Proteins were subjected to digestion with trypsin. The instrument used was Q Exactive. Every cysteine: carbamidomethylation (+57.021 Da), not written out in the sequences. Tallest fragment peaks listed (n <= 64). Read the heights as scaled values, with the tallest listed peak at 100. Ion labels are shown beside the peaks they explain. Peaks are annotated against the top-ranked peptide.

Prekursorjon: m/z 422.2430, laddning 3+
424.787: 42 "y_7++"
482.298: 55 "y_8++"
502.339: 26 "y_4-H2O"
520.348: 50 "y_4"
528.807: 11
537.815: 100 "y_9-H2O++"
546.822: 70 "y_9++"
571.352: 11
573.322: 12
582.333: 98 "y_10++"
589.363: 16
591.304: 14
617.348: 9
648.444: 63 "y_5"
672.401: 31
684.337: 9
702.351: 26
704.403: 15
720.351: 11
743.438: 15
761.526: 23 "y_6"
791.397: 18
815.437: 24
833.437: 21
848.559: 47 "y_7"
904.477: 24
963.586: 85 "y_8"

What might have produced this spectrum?
TAEDSLKFLLK
ID confidence: 99%
Lower-ranked matches: n/a